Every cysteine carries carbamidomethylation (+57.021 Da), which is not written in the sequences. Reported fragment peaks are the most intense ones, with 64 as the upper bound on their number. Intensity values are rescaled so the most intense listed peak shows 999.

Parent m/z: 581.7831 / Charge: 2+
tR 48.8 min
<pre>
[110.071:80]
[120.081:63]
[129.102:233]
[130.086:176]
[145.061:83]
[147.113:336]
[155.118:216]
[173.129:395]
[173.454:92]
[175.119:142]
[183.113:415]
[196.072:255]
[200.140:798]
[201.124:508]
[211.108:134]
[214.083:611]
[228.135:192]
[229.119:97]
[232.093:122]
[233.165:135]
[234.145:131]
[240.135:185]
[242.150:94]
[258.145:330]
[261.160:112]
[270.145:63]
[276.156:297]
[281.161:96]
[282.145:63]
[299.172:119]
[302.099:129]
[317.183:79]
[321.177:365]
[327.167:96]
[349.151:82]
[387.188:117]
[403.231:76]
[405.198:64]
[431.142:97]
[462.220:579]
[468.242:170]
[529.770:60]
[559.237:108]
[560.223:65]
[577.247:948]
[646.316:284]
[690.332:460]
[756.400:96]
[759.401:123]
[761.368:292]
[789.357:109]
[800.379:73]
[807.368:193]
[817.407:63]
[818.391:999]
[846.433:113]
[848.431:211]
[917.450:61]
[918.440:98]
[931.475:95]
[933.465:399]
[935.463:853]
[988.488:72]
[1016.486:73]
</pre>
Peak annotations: 818.391 [y8], 577.247 [y5], 214.083 [b3-H2O], 462.220 [y4], 201.124 [internal SL], 690.332 [y6], 183.113 [internal SL-H2O], 173.129 [internal SL-CO], 147.113 [y1], 258.145 [y2-H2O], 276.156 [y2], 761.368 [y7], 129.102 [y1-H2O], 130.086 [y1-NH3], 302.099 [internal N[+0.9840]GE], 232.093 [b3], 387.188 [y3-H2O], 559.237 [y5-H2O], 229.119 [internal LN[+0.9840]], 431.142 [internal N[+0.9840]GEE], 327.167 [b4-H2O], 931.475 [y9], 242.150 [internal LGA], 145.061 [b2], 800.379 [y8-H2O], 560.223 [y5-NH3], 405.198 [y3]
Potential peptides:
1. GSSLGALN[+0.9840]GEEK: 99%
Elemental formula: C47H79N13O21
Theoretical neutral mass: 1161.5513 Da
Source protein: Elongation factor Tu (tuf, Q8R603)
Residues: 173-184
Order not shown by the fragments: G1-S2

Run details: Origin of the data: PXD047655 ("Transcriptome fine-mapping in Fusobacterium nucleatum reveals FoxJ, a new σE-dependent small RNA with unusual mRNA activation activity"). The analysed material came from Fusobacterium nucleatum subsp. nucleatum ATCC 23726. Sample details: strain: ATCC 23726; material: cells; genome: NZ_CP028109.1. Proteolysis was carried out with trypsin. Setup: Orbitrap Fusion, HCD.